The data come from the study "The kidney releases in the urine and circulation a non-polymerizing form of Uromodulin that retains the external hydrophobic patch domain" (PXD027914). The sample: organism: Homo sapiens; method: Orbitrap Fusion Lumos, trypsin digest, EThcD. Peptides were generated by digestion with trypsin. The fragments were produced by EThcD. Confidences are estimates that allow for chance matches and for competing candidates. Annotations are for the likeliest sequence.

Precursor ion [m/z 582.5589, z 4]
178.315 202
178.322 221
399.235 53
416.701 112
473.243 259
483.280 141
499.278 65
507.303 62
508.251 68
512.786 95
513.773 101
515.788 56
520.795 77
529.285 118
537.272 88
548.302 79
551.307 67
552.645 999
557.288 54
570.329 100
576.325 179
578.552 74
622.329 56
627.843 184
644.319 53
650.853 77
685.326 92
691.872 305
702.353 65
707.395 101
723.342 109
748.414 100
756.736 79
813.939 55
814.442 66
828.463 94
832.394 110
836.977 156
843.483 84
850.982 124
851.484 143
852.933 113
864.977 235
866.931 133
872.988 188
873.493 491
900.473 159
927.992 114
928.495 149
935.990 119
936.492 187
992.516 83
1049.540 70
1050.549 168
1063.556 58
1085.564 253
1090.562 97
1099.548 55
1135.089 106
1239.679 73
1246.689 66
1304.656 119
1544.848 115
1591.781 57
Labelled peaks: 691.872 y12++; 473.243 b8++; 1085.564 c19++; 627.843 y11++; 900.473 c15++; 928.495 z16++ isotope; 1304.656 c11; 529.285 z5; 927.992 z16++; 416.701 b7++; 832.394 b7; 748.414 y13++; 570.329 y10++; 1090.562 c9; 512.786 z9++; 685.326 b6; 537.272 b9++; 992.516 z17++; 548.302 y14+++; 520.795 y9++; 1049.540 z18++; 814.442 z14++ isotope; 499.278 y13+++; 702.353 c6; 813.939 z14++; 399.235 y7-NH3++; 644.319 b11++
Candidate: RGNEDIFLQDVEPLRAEVAR
Conf.: confident
Mods: none
Molecular formula: C100H163N31O33
Calculated monoisotopic mass: 2326.2030 Da
Precursor mass error: +1.5 ppm
Explained intensity: 37%
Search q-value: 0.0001
Order taken from the database: R1-G2, D5-I6, E12-R15, A16-A19